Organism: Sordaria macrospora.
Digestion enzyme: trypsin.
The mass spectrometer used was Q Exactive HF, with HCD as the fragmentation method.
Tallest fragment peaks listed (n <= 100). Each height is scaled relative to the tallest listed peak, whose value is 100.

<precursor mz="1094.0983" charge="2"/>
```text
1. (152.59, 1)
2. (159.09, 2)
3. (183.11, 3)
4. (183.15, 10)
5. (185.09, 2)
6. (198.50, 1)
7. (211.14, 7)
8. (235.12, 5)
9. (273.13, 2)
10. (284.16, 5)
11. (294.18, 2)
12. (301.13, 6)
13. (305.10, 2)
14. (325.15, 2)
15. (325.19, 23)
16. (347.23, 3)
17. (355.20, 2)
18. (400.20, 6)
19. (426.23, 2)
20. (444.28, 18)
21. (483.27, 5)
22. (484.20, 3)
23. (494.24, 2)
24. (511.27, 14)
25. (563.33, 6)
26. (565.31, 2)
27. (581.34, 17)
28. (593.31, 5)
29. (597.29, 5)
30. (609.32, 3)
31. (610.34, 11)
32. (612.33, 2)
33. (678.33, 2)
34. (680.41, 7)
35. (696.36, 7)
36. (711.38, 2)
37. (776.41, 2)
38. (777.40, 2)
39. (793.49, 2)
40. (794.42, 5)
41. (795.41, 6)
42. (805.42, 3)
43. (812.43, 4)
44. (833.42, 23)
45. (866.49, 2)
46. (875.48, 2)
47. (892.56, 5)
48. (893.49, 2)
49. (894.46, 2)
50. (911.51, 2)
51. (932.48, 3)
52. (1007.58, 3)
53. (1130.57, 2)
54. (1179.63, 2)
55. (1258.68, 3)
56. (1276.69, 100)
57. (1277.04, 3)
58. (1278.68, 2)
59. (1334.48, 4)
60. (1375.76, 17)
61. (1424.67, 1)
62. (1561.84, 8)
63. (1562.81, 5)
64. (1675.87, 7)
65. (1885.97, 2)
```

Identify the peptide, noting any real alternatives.
VTTPINWVPGDDVIVHPSIK (confident)

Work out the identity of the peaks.
* 159.09 = W immonium
* 183.11 = b2-H2O
* 183.15 = int(PI-CO)
* 185.09 = int(PS)
* 211.14 = int(PI)
* 235.12 = int(HP)
* 273.13 = int(NW-CO)
* 284.16 = b3-H2O
* 301.13 = int(NW)
* 325.19 = int(PIN)
* 347.23 = y3
* 400.20 = int(NWV)
* 426.23 = int(TPIN)
* 444.28 = y4
* 484.20 = int(PGDDV)
* 511.27 = int(PINW)
* 563.33 = y5-H2O
* 581.34 = y5
* 597.29 = int(PGDDVI)
* 609.32 = b6-NH3
* 680.41 = y6
* 793.49 = y7
* 794.42 = b7-H2O
* 795.41 = b7-NH3
* 812.43 = b7
* 892.56 = y8
* 893.49 = b8-H2O
* 894.46 = b8-NH3
* 911.51 = b8
* 1007.58 = y9
* 1179.63 = y11
* 1258.68 = y12-H2O
* 1276.69 = y12
* 1375.76 = y13
* 1561.84 = y14
* 1675.87 = y15

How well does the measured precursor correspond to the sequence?
The mass error is +3.9 ppm, as the calculated m/z is 1094.0941.